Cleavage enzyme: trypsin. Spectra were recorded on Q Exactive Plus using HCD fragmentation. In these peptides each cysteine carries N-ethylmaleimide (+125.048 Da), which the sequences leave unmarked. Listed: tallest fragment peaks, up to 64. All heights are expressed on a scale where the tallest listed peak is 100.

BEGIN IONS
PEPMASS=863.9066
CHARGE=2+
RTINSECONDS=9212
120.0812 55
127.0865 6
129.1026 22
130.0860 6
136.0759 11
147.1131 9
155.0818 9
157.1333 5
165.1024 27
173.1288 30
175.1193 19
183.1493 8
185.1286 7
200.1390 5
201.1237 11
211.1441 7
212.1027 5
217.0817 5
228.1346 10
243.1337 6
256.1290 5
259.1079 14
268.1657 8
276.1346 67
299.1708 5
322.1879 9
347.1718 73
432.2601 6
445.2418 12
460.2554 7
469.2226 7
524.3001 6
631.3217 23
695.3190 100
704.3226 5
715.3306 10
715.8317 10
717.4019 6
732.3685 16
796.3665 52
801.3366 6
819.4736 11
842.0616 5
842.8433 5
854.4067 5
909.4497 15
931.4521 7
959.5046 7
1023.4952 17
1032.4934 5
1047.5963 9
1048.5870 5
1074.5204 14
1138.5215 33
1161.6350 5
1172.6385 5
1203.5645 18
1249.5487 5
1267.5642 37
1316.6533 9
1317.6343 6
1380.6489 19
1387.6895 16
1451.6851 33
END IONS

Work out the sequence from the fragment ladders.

The 2+ precursor at m/z 863.9066 corresponds to a neutral mass of 1725.799 Da.

y-ion ladder, read starting at the C-terminus, from H2O plus a proton (19.018):
y1 175.1193: +156.1015 = R
y2 322.1879: +147.0686 = F
y3 469.2226: +147.0347 = M(+15.99)
y5 695.3190: +226.0964 = possibly E + P
y6 796.3665: +101.0475 = T
y7 909.4497: +113.0832 = L/I
y8 1023.4952: +114.0455 = N
y9 1138.5215: +115.0263 = D
y10 1267.5642: +129.0427 = E
y11 1380.6489: +113.0847 = L/I
y12 1451.6851: +71.0362 = A
Interval from the last y ion to the full peptide (MH+): 275.12 = possibly F + Q, or K + M(+15.99)

In the b series, reading runs from the N-terminus and begins at a proton (1.007):
b2 276.1346: +275.1273 = possibly F + Q, or K + M(+15.99)
b3 347.1718: +71.0372 = A
b4 460.2554: +113.0836 = L/I
b6 704.3226: +244.0672 = possibly D + E
b8 931.4521: +227.1295 = possibly A + R, or L/I + N, or Q + V
b9 1032.4934: +101.0413 = T

Result: [275.1273]ALEDNLT[226.0964]M(+15.99)FR, incomplete where a mass is shown. Each L may be isoleucine.

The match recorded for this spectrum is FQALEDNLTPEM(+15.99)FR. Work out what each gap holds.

The gap of 275.1273 is FQ, calculated 275.127.
The gap of 226.0964 is PE, calculated 226.095.
The whole peptide comes to 1725.803 Da, against 1725.799 measured.

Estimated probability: 99%
Fragment matches: 695.3190 = y5; 347.1718 = b3; 276.1346 = b2; 120.0812 = imm. F; 796.3665 = y6; 1267.5642 = y10; 1138.5215 = y9; 1451.6851 = y12; 631.3217 = y5-CH4SO; 1380.6489 = y11; 175.1193 = y1; 1203.5645 = y10-CH4SO; 1023.4952 = y8; 732.3685 = y6-CH4SO; 1387.6895 = y12-CH4SO; 909.4497 = y7; 259.1079 = b2-NH3; 1074.5204 = y9-CH4SO; 228.1346 = NL internal; 322.1879 = y2; 1316.6533 = y11-CH4SO; 185.1286 = AL internal; 460.2554 = b4; 931.4521 = b8; 469.2226 = y3; 243.1337 = LE internal; 801.3366 = b7-NH3; 432.2601 = a4; 157.1333 = AL-CO internal; 704.3226 = b6; 200.1390 = NL-CO internal; 1032.4934 = b9; 1249.5487 = y10-H2O